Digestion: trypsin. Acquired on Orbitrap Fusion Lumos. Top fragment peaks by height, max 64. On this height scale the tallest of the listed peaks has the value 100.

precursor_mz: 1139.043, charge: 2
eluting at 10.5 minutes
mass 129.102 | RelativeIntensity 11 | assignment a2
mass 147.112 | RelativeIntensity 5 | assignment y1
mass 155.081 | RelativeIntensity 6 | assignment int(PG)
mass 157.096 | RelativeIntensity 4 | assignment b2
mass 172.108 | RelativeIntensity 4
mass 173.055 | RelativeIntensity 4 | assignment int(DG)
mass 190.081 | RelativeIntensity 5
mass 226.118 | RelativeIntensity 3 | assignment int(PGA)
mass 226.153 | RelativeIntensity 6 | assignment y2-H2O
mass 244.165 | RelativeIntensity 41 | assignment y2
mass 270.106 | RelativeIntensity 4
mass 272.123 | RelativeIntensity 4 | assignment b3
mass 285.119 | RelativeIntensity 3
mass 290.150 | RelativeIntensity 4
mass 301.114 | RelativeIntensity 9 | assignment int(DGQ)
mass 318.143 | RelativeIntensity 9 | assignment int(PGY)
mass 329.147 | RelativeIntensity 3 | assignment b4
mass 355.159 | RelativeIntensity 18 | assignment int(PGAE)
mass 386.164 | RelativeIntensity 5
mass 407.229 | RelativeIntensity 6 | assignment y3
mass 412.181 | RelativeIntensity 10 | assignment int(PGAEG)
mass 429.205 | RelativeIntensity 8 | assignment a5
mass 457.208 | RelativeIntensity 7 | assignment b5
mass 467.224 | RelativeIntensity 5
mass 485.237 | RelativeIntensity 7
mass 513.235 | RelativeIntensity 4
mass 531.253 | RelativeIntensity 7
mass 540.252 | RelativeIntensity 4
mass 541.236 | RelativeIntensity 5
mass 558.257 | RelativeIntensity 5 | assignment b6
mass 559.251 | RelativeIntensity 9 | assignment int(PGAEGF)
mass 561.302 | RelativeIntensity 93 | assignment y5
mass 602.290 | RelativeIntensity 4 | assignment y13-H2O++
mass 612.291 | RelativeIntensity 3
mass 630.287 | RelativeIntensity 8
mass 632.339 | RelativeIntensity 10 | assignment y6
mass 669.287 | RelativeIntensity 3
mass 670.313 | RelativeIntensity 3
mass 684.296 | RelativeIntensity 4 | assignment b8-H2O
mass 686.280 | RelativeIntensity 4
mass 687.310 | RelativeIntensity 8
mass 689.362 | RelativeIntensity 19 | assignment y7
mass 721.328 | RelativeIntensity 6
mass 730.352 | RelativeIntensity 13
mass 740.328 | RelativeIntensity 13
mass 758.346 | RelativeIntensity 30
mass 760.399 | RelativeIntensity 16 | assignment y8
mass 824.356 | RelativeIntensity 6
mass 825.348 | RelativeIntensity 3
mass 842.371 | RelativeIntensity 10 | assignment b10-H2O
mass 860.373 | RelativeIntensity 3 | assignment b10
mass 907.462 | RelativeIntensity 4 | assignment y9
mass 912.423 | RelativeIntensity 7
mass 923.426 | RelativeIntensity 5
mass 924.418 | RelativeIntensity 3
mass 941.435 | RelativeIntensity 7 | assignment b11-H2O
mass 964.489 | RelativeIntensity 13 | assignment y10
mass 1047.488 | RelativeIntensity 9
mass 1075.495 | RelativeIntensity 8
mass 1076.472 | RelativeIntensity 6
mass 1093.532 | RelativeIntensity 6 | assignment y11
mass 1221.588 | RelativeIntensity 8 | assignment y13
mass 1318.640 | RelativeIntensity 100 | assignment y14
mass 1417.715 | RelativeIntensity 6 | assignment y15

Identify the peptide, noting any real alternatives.
- GVDGQTGSGTVPGAEGFAGAPGYPK: 99%

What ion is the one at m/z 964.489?
The peak at m/z 964.489 comes from y10, that is, the last 10 residues (GFAGAPGYPK), charge 1+.